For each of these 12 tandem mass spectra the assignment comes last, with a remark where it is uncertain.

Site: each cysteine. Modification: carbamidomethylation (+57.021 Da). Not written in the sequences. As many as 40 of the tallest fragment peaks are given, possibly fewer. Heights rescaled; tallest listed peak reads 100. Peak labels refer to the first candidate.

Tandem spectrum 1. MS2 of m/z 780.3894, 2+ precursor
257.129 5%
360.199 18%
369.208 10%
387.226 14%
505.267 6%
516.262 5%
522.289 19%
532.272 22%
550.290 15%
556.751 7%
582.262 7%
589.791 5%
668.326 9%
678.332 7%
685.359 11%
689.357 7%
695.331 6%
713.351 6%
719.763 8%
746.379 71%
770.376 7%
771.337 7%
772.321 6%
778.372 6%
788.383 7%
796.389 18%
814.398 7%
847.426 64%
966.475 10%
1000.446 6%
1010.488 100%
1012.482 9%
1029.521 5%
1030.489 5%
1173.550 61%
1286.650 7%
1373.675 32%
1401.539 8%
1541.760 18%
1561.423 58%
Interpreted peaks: y3 (360.199) | y5 (689.357) | y6 (746.379) | y7 (847.426) | y8 (1010.488) | y9 (1173.550) | y10 (1286.650) | y11 (1373.675) | b4 (387.226) | b5 (550.290) | b6 (713.351) | b7 (814.398) | y11-H2O^2 (678.332) | b4-H2O (369.208) | b5-H2O (532.272) | b7-H2O (796.389) | a5 (522.289) | a6 (685.359)
Possible sequences:
1. SVSLYYTGEK[+72.0211]GQR	likely
Observed mass: 1558.764 Da

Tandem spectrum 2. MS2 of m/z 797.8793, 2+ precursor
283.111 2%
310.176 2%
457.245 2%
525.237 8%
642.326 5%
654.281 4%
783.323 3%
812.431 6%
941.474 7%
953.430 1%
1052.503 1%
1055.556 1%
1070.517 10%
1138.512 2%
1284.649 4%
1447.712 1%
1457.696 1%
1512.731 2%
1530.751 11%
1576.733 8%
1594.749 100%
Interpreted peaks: y2 (310.176) | y3 (457.245) | y5 (642.326) | y7 (812.431) | y8 (941.474) | y9 (1070.517) | y10 (1284.649) | y11 (1447.712) | b3 (525.237) | b4 (654.281) | b5 (783.323) | b7 (953.430) | b9 (1138.512) | y9-H2O (1052.503) | a2 (283.111) | prec (1594.749)
Possible sequences:
1. M[+15.9949]YK[+86.0368]EEGLNAFYK	probable
Chemical formula: C73H107N15O23S
Observed mass: 1593.744 Da

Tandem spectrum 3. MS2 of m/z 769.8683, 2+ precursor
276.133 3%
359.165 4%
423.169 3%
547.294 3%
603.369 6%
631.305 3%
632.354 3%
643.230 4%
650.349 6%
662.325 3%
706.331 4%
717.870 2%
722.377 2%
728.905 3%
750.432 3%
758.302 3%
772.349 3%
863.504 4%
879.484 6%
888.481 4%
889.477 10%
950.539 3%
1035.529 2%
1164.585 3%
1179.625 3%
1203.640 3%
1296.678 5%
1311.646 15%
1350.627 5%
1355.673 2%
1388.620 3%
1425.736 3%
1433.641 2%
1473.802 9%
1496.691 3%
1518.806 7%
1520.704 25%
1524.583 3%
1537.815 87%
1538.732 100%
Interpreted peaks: y4 (603.369) | y5 (750.432) | y6 (879.484) | b6-NH3 (643.230) | prec (1538.732)
Possible sequences:
1. GETENEEFEKLK[+86.0368]	unlikely
2. GETENEEFEK[+86.0368]LK	unlikely
Localization is not certain.
Observed mass: 1537.722 Da

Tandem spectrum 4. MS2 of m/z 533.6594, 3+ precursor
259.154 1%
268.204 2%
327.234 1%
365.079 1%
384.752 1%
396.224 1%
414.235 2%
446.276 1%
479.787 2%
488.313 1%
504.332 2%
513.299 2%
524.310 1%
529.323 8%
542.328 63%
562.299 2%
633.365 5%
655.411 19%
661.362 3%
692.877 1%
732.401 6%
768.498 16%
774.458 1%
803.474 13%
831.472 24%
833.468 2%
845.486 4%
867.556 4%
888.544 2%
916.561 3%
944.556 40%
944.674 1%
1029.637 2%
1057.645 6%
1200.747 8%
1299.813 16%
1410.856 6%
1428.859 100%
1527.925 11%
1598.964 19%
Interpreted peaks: none
Possible sequences: unassigned
Observed mass: 1597.956 Da

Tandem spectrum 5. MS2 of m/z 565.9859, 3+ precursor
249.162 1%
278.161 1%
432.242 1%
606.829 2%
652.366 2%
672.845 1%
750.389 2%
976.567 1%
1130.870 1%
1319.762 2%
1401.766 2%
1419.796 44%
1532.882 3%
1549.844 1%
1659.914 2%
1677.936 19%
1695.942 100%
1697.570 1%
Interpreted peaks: y6 (750.389) | y7^2 (432.242) | y8 (976.567) | y11 (1419.796) | y12 (1532.882) | b9^2 (606.829) | b12 (1549.844) | y11-H2O (1401.766) | a2 (249.162) | prec (1695.942)
Possible sequences:
1. YLTQK[+86.0368]LLHESHLK	likely
Observed mass: 1694.936 Da

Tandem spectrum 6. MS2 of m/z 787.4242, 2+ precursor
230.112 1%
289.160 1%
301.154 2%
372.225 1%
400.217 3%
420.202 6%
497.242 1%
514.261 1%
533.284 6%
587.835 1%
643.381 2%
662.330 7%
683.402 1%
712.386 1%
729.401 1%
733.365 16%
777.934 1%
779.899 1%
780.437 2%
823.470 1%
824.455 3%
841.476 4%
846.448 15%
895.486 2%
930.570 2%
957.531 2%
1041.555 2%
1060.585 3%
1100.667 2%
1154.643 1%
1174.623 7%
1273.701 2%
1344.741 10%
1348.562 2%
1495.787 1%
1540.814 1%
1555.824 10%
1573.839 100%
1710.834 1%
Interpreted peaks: y2 (289.160) | y3 (420.202) | y4 (533.284) | y5 (662.330) | y6 (733.365) | y7 (846.448) | y8 (1060.585) | y9 (1174.623) | y10 (1273.701) | y11 (1344.741) | b2 (230.112) | b3 (301.154) | b4 (400.217) | b5 (514.261) | b7 (841.476) | b9 (1041.555) | b10 (1154.643) | b5-NH3 (497.242) | b7-H2O (823.470) | b7-NH3 (824.455) | b8-NH3 (895.486) | a4 (372.225) | prec (1573.839)
Possible sequences:
1. TQAVNK[+86.0368]LAEIMNR	probable
Chemical formula: C66H116N20O22S
Observed mass: 1572.834 Da

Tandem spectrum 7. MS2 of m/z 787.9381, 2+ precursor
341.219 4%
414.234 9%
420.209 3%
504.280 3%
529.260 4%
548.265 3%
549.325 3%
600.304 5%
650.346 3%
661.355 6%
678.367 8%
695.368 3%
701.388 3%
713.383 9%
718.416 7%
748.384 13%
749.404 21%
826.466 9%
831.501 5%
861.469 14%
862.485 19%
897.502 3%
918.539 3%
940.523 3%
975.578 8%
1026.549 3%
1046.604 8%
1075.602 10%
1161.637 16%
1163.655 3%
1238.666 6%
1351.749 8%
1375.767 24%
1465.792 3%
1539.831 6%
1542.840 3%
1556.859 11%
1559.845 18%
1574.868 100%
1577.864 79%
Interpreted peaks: y5 (549.325) | y6 (678.367) | y7 (749.404) | y8 (862.485) | y9 (975.578) | y10 (1046.604) | y11 (1161.637) | y12 (1375.767) | b3 (414.234) | b4 (529.260) | b5 (600.304) | b6 (713.383) | b7 (826.466) | b8 (897.502) | b9 (1026.549) | b6-H2O (695.368) | prec (1574.868)
Possible sequences:
1. AQK[+86.0368]DALLAELSTTK	probable
Chemical formula: C68H119N17O25
Observed mass: 1573.862 Da

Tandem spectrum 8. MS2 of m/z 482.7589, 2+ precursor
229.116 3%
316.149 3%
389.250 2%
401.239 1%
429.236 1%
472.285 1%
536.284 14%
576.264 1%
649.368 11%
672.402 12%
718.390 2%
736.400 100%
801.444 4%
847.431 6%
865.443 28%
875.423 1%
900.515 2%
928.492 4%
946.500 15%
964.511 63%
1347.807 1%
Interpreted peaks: y2 (389.250) | y3 (536.284) | y4 (649.368) | y5 (736.400) | y6 (865.443) | b2 (229.116) | b3 (316.149) | b4 (429.236) | b5 (576.264) | y3-CH4SO (472.285) | y5-CH4SO (672.402) | y5-H2O (718.390) | y6-CH4SO (801.444) | y6-H2O (847.431) | a4 (401.239) | prec (964.511)
Possible sequences:
1. VESIM[+15.9949]K[+86.0368]R	probable
Chemical formula: C40H73N11O14S
Observed mass: 963.503 Da

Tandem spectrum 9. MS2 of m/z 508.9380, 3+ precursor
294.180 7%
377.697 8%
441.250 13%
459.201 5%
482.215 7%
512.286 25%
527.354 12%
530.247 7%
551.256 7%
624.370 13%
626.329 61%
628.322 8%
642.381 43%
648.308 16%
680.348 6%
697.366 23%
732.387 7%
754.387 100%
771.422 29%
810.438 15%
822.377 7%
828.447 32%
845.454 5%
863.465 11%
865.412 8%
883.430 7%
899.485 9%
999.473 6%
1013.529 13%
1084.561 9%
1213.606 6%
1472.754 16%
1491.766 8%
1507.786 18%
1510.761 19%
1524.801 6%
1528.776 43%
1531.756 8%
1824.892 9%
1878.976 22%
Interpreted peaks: y2 (294.180) | y3 (441.250) | y4 (512.286) | y5 (626.329) | y6 (697.366) | y7 (754.387) | y7^2 (377.697) | y8 (883.430) | b4 (527.354) | b5 (642.381) | b6 (771.422) | b7 (828.447) | b8 (899.485) | b9 (1013.529) | b10 (1084.561) | y8-H2O (865.412) | b5-H2O (624.370) | b7-H2O (810.438) | prec (1524.801) | AK[+86.0368]DE internal (530.247)
Possible sequences:
1. KIAK[+86.0368]DEGANAFFK	likely
2. K[+86.0368]IAKDEGANAFFK	unlikely
Localization is not certain.
Observed mass: 1523.792 Da

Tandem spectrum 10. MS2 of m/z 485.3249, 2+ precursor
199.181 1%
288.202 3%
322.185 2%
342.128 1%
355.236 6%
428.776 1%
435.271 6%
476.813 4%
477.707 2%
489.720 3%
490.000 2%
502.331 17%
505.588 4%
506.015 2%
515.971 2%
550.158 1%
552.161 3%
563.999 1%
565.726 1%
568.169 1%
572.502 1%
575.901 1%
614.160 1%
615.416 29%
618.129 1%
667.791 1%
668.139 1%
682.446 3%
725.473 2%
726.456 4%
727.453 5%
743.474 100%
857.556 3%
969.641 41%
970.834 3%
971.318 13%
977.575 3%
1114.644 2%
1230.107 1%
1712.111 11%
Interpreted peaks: y2 (288.202) | y3 (502.331) | y4 (615.416) | y5 (743.474) | y6^2 (428.776) | b3 (355.236) | b5 (682.446) | y5-NH3 (726.456) | a2 (199.181) | prec-NH3^2 (476.813) | prec (969.641)
Possible sequences:
1. LLQLK[+86.0368]LR	probable
Chemical formula: C45H84N12O11
Observed mass: 968.635 Da

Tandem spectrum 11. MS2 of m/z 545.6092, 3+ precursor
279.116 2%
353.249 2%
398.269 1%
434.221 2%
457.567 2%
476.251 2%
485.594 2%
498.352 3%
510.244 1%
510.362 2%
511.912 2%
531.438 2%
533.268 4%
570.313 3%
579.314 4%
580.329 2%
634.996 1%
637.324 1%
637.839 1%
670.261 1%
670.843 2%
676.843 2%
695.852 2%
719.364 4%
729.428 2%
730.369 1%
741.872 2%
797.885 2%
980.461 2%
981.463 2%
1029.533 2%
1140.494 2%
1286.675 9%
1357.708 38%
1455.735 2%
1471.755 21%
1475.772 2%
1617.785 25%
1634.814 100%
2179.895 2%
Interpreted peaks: y4 (533.268) | y8 (1029.533) | y9^2 (579.314) | y10 (1286.675) | y11 (1357.708) | y12 (1471.755) | b11^2 (676.843) | y9-H2O^2 (570.313) | y11-NH3^2 (670.843) | prec (1634.814)
Possible sequences:
1. YNAEKPK[+86.0368]NAIHTY	probable
Chemical formula: C74H111N19O23
Observed mass: 1633.806 Da

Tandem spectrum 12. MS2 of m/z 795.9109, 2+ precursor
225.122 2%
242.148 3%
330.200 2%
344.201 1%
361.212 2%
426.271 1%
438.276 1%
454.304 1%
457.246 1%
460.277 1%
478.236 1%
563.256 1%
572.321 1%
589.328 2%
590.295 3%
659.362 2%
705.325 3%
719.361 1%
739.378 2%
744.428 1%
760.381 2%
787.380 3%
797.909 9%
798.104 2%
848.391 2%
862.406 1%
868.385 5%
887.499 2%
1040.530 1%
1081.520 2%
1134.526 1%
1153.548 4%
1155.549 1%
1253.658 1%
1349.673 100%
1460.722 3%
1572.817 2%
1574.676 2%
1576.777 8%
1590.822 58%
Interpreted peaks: y4 (590.295) | y5 (705.325) | y6 (868.385) | y8 (1153.548) | y10 (1349.673) | y11^2 (739.378) | b2 (242.148) | b4 (438.276) | y11-NH3 (1460.722) | b2-NH3 (225.122) | prec (1590.822)
Possible sequences:
1. IQPVAK[+86.0368]YDWEQK	probable
Chemical formula: C74H111N17O22
Observed mass: 1589.807 Da

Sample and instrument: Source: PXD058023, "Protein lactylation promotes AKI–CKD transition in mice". Sample from Mus musculus. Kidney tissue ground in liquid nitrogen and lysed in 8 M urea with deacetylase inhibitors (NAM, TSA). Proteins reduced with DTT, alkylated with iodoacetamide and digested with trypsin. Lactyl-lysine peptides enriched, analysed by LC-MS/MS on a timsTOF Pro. Digestion enzyme: trypsin. Instrument for these spectra: timsTOF Pro. Fragment peaks have been charge-reduced to 1+ wherever their charge could be determined.